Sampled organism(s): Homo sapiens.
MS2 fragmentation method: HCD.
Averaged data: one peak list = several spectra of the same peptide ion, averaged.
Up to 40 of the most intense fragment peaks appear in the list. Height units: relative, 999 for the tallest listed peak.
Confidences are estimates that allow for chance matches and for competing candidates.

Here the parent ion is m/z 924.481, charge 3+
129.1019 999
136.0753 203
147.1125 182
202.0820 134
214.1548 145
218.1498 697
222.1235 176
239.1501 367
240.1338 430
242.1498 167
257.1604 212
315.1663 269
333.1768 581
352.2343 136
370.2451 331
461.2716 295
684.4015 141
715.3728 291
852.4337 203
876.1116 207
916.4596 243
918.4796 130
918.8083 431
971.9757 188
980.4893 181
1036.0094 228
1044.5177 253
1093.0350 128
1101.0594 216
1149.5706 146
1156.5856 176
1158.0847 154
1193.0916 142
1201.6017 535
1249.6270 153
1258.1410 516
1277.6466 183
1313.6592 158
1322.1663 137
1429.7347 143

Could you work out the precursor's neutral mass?
2770.421 Da = 3 × (m/z − 1.00728).

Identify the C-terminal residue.
Lysine, symbol K.

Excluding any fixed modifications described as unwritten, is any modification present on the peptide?
Negative.

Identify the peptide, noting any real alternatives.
{"KQISNLQQSISDAEQRGENALKDAK": "99%"}

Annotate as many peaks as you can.
y1-H2O: 129.1019
y2: 218.1498
y3: 333.1768
y22^2: 1201.6017
y23^2: 1258.1410
parent-NH3^3: 918.8083
b2-NH3: 240.1338
b2-H2O: 239.1501
b3: 370.2451
y4: 461.2716
y13^2: 715.3728
y3-H2O: 315.1663
y19^2: 1044.5177
y17^2: 916.4596
y19-NH3^2: 1036.0094
y20^2: 1101.0594
b2: 257.1604
y18-NH3^2: 971.9757
b23^2: 1277.6466
y1: 147.1125
y18^2: 980.4893
internal-QI: 242.1498
y24-NH3^2: 1313.6592
y21^2: 1158.0847
y23-NH3^2: 1249.6270
y21-NH3^2: 1149.5706
internal-QI-CO: 214.1548
y13: 1429.7347
y22-NH3^2: 1193.0916
b6: 684.4015
y24^2: 1322.1663
b3-H2O: 352.2343
internal-SN: 202.0820
parent-H2O^3: 918.4796

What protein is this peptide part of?
Keratin, type II cytoskeletal 1 (KRT1, P04264), residues 417 to 441.

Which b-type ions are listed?
b2, b3, b6 and b23.

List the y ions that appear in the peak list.
y1, y2, y3, y4, y13, y17, y18, y19, y20, y21, y22, y23 and y24.

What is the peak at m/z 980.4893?
m/z 980.4893 = y18^2; the last 18 residues (QSISDAEQRGENALKDAK), charge 2+.